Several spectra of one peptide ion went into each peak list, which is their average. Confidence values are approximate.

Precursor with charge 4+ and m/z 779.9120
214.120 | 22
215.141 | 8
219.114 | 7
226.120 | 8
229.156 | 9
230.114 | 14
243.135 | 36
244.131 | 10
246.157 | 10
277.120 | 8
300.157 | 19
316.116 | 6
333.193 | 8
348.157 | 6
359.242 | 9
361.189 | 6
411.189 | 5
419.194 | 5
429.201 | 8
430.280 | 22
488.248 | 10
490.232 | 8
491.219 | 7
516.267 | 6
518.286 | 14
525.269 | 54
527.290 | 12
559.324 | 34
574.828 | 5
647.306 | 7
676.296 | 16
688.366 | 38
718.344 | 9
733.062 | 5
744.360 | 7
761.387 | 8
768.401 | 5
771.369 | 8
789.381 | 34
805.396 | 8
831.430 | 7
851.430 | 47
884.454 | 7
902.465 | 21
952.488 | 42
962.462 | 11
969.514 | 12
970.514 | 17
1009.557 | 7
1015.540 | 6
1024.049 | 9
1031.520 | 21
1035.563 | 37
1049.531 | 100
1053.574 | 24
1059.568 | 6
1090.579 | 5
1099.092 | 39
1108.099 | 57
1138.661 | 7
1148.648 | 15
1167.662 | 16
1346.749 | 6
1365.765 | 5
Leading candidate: AAAFEGELIPASQIDRLATLPTYEEAIAR
Probability correct: 0.99
Calculated monoisotopic mass: 3115.6190 Da; Source protein: Large ribosomal subunit protein uL10 (rplJ, P0A7J3); Position in protein: 110-138; Species: Escherichia coli; Order not shown by the fragments: G6-E7, S12-L20, P21-T22, A28-R29
Identified fragments:
- b3, 214.120
- internal TL, 215.141
- internal AF, 219.114
- internal EL, 243.135
- y2, 246.157
- internal FE, 277.120
- internal GEL, 300.157
- internal EGE, 316.116
- a4, 333.193
- internal AFE, 348.157
- y3, 359.242
- b4, 361.189
- internal AAFE, 419.194
- internal EGEL, 429.201
- y4, 430.280
- b5, 490.232
- internal PTYE, 491.219
- y9-H2O++, 516.267
- y9++, 525.269
- y5, 559.324
- b7, 676.296
- y6, 688.366
- a8, 761.387
- b8-H2O, 771.369
- b8, 789.381
- y7, 851.430
- b9-H2O, 884.454
- b9, 902.465
- b19-NH3++, 969.514
- y18-NH3++, 1015.540
- y18++, 1024.049
- y9-H2O, 1031.520
- y9, 1049.531
- y19++, 1059.568
- y20-H2O++, 1099.092
- y20++, 1108.099

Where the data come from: The sample material stems from Escherichia coli. Fragmentation technique: HCD.